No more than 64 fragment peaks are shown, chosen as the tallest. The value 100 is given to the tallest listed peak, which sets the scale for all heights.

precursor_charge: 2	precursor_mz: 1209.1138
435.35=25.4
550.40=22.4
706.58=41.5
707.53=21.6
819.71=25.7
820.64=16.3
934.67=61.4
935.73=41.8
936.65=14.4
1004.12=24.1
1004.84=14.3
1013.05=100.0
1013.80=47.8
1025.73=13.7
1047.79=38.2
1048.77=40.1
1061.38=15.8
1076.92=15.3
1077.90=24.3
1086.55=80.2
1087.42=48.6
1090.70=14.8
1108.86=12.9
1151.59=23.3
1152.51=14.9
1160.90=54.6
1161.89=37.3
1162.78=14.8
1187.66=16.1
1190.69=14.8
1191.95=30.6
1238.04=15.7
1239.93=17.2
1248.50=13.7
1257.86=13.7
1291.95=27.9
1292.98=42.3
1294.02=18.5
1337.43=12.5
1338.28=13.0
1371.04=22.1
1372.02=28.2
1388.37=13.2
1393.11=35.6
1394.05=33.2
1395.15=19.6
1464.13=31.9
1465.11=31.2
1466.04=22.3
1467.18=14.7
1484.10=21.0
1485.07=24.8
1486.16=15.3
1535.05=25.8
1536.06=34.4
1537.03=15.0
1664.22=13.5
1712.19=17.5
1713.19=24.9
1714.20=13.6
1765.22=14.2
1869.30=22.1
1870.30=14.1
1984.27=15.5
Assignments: y3 435.35, y4 550.40, y6 706.58, y6 13C 707.53, y7 819.71, y7 13C 820.64, y8 934.67, y8 13C 935.73, b9 1025.73, y9 1047.79, b10-H2O 1108.86, y10 1160.90, y10 13C 1161.89, b11 1257.86, y11 1291.95, b12 1371.04, y12 1393.11, y12 13C 1394.05, y13 1464.13, y13 13C 1465.11, b13 1484.10, y14 1535.05, b15 1712.19
Proposed peptide: VFFPYTQAATMLLDLGVDPYR
Certainty: 0.99
Next best: none found
PTMs: none
Calculated monoisotopic mass: 2416.2137 Da
Mass error: -0.3 ppm
Cleavages seen: 11 of 20
Order taken from the database: V1-Q7, G16-V17, P19-R21

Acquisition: Organism of origin: Selaginella moellendorffii. The sample: run type: fraction series; material: green tissue; extract: native protein extract, size exclusion chromatography; fraction: SEC fraction 23. The digest was prepared with trypsin. Spectra from Orbitrap Fusion Lumos. Expect fragment mass errors of up to 0.5 m/z.